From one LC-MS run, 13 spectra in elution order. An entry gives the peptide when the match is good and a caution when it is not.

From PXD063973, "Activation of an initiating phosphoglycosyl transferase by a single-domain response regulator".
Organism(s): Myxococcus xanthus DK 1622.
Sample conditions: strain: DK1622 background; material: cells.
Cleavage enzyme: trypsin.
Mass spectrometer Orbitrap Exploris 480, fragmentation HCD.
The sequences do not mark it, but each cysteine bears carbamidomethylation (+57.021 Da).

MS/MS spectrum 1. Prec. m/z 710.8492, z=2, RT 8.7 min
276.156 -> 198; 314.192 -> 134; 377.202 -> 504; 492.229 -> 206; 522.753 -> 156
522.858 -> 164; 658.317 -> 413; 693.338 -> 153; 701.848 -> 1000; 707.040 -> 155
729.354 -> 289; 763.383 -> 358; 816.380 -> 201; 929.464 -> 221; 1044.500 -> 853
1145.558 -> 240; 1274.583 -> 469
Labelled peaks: {"y2 +EK": 276.16, "y3 +T": 377.20, "y4 +D": 492.23, "y7 +ASL": 763.38, "b6": 658.32, "b7 +A": 729.35, "b8 +S": 816.38, "b9 +L": 929.46, "b10 +D": 1044.50, "b10++": 522.75, "b11 +T": 1145.56, "b12 +E": 1274.58, "precursor-H2O++": 701.85}
Peptide: ISRGEDASLDTEK [very high]
Chemical formula: C57H97N17O25; Monoisotopic mass: 1419.6842 Da; Precursor mass error: -0.2 ppm; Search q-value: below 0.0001; Protein match: General secretion pathway protein E, N-terminal domain protein (MXAN_4666, Q1D3E1)

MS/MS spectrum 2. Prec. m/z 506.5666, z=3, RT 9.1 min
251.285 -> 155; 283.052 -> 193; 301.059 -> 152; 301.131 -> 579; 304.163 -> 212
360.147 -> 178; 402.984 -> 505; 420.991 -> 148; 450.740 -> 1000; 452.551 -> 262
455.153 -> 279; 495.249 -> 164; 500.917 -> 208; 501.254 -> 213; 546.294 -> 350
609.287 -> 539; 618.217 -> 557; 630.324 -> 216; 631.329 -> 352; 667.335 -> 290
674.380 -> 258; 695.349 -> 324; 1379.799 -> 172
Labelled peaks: {"y2 +ER": 304.16, "y4 +LE": 546.29, "y5 +K": 674.38, "y7++ +PE": 450.74, "y10++ +SDD": 609.29, "b2 +YH": 301.13, "b5 +SDD": 618.22, "int. HSDD": 455.15}
Peptide: YHSDDPEKLEER [high]
Chemical formula: C64H96N18O25; Monoisotopic mass: 1516.6794 Da; Precursor mass error: -0.9 ppm; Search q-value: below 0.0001; Protein match: SPFH/band 7 domain protein (MXAN_6542, Q1CY59)

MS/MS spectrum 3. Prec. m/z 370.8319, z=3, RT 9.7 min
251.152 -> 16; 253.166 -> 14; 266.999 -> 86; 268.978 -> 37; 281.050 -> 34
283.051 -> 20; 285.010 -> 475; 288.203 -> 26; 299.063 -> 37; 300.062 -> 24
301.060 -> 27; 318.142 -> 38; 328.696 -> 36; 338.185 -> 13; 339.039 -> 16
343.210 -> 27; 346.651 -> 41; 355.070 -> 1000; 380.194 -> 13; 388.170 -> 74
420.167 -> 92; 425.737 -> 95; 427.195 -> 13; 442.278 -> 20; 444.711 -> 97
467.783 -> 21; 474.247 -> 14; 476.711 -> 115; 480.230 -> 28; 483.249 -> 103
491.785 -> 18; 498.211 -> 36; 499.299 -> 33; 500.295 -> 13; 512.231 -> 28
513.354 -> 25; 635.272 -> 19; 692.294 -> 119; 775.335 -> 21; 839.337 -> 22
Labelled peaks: {"y2 +YR": 338.19, "y3 +C": 498.21, "y4 +H": 635.27, "y4++": 318.14, "y5 +G": 692.29, "y5++": 346.65, "y6 +M[+15.9949]": 839.34, "y6++": 420.17, "y7++ +L": 476.71, "y8++ +A": 512.23, "y6-CH4SO": 775.34, "y6-CH4SO++": 388.17, "y7-CH4SO++": 444.71, "y8-CH4SO++": 480.23}
Peptide: SALM[+15.9949]GHCYR [very high]
Chemical formula: C45H71N15O14S2; Monoisotopic mass: 1109.4746 Da; Precursor mass error: -0.7 ppm; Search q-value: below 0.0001; Protein match: RNA polymerase sigma-70 factor, ECF subfamily (MXAN_6058, Q1CZI0)

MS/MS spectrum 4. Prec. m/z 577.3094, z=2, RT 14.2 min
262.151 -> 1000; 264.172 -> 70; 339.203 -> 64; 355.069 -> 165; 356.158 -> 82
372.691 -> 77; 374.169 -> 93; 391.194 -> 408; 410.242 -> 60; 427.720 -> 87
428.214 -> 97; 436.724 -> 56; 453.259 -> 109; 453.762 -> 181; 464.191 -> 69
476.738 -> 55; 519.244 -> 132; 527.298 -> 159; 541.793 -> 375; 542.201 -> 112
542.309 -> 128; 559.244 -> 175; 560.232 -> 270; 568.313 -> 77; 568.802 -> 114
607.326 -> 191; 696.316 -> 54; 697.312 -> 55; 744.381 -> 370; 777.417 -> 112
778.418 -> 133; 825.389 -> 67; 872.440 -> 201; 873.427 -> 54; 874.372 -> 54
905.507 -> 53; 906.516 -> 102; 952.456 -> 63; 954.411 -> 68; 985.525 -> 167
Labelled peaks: {"y5": 607.33, "y6 +H": 744.38, "y6++": 372.69, "y7 +Q": 872.44, "y7++": 436.72, "y8 +L": 985.53, "y9++ +P": 541.79, "b4": 410.24, "y7-H2O++": 427.72, "y7-NH3++": 428.21, "b3-H2O": 264.17, "precursor-H2O++": 568.31, "precursor-NH3++": 568.80, "int. PLQ": 339.20}
Peptide: APLQHSLMTR [very high]
Chemical formula: C49H84N16O14S; Monoisotopic mass: 1152.6074 Da; Precursor mass error: -2.7 ppm; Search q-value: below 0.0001; Protein match: Aspartate--tRNA(Asp/Asn) ligase (aspS, Q1D3C3)

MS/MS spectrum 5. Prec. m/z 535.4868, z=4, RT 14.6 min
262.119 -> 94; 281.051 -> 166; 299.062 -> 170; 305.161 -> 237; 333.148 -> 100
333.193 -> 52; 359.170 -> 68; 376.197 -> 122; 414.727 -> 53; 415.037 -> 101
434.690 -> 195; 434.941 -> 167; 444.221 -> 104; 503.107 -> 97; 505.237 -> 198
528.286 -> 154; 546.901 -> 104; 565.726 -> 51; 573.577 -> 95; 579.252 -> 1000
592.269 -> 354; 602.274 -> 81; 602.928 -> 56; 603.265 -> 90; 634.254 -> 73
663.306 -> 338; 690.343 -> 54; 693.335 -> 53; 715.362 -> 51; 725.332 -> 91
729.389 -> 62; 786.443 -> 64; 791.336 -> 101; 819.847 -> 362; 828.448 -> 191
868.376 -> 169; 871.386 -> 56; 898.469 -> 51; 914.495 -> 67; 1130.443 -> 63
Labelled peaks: {"y4": 444.22, "y7 +SGH": 725.33, "y10 +NCM": 1130.44, "y10++": 565.73, "y11++ +H": 634.25, "y15++": 791.34, "y16++ +G": 819.85, "y16+++": 546.90, "y17++ +P": 868.38, "y17+++": 579.25, "y18+++ +A": 602.93, "int. GGF": 262.12, "y18+++ isotope": 603.27}
Peptide: AGGFAPGGGSLHNCMSGHGPDR [high]
Chemical formula: C87H131N31O29S2; Monoisotopic mass: 2137.9170 Da; Precursor mass error: +0.5 ppm; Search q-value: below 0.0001; Protein match: Homogentisate 1,2-dioxygenase (hmgA, Q1D8L9)

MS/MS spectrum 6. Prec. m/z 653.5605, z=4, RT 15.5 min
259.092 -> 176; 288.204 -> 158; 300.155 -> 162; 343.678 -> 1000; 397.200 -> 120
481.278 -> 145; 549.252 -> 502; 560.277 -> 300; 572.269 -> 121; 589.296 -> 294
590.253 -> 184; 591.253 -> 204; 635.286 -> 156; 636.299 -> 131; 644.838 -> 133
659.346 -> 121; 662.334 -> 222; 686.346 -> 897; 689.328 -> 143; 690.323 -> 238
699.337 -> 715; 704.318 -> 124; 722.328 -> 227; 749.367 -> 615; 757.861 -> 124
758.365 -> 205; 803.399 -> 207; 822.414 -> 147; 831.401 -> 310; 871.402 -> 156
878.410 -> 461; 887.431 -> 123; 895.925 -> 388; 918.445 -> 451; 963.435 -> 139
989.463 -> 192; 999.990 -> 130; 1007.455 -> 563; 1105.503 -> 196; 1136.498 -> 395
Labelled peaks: {"y2 +LR": 288.20, "y5 +GDE": 589.30, "y6 +P": 686.35, "y6++": 343.68, "y13++": 757.86, "y14++ +F": 831.40, "y15++ +E": 895.93, "b6": 635.29, "b7 +S": 722.33, "b10++ +VEF": 549.25, "b17++": 963.44, "y5-NH3": 572.27, "y13-NH3++": 749.37, "b7-H2O": 704.32, "y13++ isotope": 758.37}
Peptide: SPHQGQSVEFAEHKEYAPGDELR [high]
Chemical formula: C113H167N33O39; Monoisotopic mass: 2610.2099 Da; Precursor mass error: +1.1 ppm; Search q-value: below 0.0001; Protein match: DUF58 domain-containing protein (MXAN_6611, Q1CXZ4)

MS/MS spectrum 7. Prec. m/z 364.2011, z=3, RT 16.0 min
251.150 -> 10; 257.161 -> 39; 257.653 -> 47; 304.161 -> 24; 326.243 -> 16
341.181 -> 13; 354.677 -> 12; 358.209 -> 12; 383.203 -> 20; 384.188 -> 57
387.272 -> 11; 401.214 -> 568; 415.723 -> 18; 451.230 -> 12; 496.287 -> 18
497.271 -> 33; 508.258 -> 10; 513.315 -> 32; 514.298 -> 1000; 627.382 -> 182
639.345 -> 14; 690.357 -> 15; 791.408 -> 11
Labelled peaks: {"y2 +ER": 304.16, "y4 +PL": 514.30, "y4++": 257.65, "y4-H2O": 496.29, "y4-NH3": 497.27}
Peptide: FGSTLAPLER [low]; or FGSTLALPER [very low]
The peaks leave doubt about the order of one residue pair.

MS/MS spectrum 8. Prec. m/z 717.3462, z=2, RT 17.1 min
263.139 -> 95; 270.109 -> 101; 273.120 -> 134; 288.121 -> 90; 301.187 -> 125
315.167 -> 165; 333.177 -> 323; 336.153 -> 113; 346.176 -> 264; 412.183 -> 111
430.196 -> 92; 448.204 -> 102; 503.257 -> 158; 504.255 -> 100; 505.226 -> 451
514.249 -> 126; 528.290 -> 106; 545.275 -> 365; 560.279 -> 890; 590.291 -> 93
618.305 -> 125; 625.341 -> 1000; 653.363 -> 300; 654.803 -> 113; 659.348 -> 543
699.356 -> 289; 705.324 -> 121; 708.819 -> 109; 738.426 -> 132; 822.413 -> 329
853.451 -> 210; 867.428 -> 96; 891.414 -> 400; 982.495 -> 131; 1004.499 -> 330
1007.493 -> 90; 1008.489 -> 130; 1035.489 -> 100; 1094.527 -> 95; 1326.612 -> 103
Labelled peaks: {"y6": 590.29, "y7 +D": 705.32, "y9 +SV": 891.41, "y10 +I": 1004.50, "b5": 430.20, "b5-H2O": 412.18}
Peptide: GGESVISVDGEGTAR [high]
Chemical formula: C57H96N18O25; Monoisotopic mass: 1432.6794 Da; Precursor mass error: -1.1 ppm; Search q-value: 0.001; Protein match: Radical SAM domain protein (MXAN_2889, Q1D8C3)
Likely interfering peptide: ATDYEDLPPGAGAR/2 at m/z 716.84, with b3 288.12, y6 528.29, y7 625.34, y8 738.43, y9 853.45, y10 982.50

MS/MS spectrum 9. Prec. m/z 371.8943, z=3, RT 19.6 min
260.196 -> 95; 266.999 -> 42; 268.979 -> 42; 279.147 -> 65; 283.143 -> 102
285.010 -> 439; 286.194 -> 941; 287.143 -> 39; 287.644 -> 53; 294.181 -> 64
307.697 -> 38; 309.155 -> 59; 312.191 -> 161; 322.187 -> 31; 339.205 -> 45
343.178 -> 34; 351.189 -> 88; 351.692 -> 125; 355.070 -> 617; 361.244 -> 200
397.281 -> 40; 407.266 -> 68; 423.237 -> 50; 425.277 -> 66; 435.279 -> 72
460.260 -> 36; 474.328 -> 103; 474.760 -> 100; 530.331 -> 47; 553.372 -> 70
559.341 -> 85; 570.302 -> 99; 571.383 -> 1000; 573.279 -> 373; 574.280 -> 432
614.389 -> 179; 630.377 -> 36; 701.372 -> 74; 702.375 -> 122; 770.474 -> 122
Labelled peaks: {"y2 +IK": 260.20, "y5 +PKE": 614.39, "y5++": 307.70, "y7 +GV": 770.47, "y8++ +V": 435.28}
Peptide: MIVGVPKEIK [high]
Chemical formula: C51H92N12O13S; Monoisotopic mass: 1112.6628 Da; Precursor mass error: -1.5 ppm; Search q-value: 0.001; Protein match: Alanine dehydrogenase (ald, Q1D4V2)

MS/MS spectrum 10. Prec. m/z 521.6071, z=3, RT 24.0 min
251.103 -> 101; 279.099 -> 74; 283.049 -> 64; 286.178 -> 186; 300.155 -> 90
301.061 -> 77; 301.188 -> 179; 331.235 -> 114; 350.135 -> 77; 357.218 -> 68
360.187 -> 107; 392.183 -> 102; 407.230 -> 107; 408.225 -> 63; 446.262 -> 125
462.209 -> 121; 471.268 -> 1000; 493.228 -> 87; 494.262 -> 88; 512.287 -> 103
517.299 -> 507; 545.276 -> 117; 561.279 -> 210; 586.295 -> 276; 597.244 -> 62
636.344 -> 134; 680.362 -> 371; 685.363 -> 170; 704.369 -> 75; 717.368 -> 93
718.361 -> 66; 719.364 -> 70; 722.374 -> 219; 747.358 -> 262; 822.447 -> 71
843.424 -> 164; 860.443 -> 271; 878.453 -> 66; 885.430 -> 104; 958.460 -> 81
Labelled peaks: {"y4": 471.27, "y5 +D": 586.30, "y6 +V": 685.36, "b8": 878.45, "y12-NH3++": 680.36, "b5-H2O": 462.21, "b6-H2O": 561.28, "b7-H2O": 747.36, "b8-H2O": 860.44}
Peptide: EGVGHVWLVDPQAR [low]
Likely interfering peptide: TKYTLDYYADLAK/3 at m/z 522.27, with y3 331.24, y4 446.26, b4 494.26, y5 517.30, b6 722.37, y7 843.42, b7 885.43

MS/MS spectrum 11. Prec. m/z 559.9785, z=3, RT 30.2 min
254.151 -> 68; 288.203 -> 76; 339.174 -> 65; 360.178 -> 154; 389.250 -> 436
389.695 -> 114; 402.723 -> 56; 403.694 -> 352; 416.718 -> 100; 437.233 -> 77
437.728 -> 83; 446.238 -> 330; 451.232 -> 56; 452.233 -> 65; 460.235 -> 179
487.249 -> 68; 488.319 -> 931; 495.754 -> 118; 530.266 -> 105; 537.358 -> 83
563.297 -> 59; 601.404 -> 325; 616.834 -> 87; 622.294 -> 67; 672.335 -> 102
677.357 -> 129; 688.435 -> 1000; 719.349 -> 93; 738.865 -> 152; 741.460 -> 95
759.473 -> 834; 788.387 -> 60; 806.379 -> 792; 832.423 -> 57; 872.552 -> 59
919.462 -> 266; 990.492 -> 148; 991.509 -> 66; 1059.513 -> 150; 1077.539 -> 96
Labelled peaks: {"y2 +IR": 288.20, "y3 +T": 389.25, "y4 +V": 488.32, "y5 +L": 601.40, "y6 +S": 688.44, "y7 +A": 759.47, "y8 +L": 872.55, "b6": 563.30, "b7++ +N": 339.17, "b8 +E": 806.38, "b8++": 403.69, "b9 +L": 919.46, "b9++": 460.24, "b10 +A": 990.49, "b10++": 495.75, "b11 +S": 1077.54, "y7-H2O": 741.46, "b9-H2O++": 451.23, "b11-H2O": 1059.51, "b11-H2O++": 530.27}
Peptide: SPGAHLNELASLVTIR [very high]
Chemical formula: C73H124N22O23; Monoisotopic mass: 1676.9210 Da; Precursor mass error: -4.3 ppm; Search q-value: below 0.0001; Protein match: Uncharacterized protein (MXAN_7134, Q1CWH6)

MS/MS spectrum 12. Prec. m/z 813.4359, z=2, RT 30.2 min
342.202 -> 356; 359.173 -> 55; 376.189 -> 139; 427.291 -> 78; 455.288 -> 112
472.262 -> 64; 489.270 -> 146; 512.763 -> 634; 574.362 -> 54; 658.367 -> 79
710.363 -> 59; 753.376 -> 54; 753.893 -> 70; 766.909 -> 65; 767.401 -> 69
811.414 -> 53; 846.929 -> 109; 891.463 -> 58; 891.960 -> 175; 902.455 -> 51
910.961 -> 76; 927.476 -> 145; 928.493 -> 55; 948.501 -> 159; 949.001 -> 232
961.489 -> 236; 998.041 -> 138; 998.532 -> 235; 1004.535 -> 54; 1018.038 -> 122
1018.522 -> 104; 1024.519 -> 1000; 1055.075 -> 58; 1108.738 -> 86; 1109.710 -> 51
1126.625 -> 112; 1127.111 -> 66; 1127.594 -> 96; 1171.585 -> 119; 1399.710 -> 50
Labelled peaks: {"y5": 658.37, "y8 +PGD": 927.48, "y9 +P": 1024.52, "y9++": 512.76, "y10 +F": 1171.59, "y12 +DL": 1399.71, "b3 +LID": 342.20, "b4 +L": 455.29, "a4": 427.29, "int. DLF": 376.19, "int. IDLF": 489.27}
Peptide: LIDLFPPGDQQQVR [high]
Chemical formula: C73H116N20O22; Monoisotopic mass: 1624.8573 Da; Precursor mass error: -0.0 ppm; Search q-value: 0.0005; Protein match: Twitching motility protein (MXAN_6705, Q1CXQ1)

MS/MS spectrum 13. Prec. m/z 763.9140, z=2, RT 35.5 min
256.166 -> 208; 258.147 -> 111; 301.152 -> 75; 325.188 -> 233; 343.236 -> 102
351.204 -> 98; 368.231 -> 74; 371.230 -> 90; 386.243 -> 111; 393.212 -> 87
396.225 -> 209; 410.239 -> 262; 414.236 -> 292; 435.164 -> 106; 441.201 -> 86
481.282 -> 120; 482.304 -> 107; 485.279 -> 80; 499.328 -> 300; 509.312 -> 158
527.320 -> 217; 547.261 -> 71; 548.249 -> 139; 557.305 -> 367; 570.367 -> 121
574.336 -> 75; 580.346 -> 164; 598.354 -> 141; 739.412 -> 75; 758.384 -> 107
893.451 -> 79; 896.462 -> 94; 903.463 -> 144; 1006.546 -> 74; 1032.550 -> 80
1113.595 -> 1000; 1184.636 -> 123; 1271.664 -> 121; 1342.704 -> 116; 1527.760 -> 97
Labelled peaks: {"y5": 574.34, "y8 +DDV": 903.46, "y10 +PL": 1113.60, "y10++": 557.31, "y11 +A": 1184.64, "y12 +S": 1271.66, "y13 +A": 1342.70, "b3 +ALA": 256.17, "b5 +SA": 414.24, "b4-H2O": 325.19, "b5-H2O": 396.23, "a5": 386.24, "int. PLDD": 441.20}
Peptide: ALASAPLDDVLAGWK [very high]
Chemical formula: C70H111N17O21; Monoisotopic mass: 1525.8140 Da; Precursor mass error: -0.4 ppm; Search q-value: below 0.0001; Protein match: Adenine DNA glycosylase (mutY, Q1DAW2)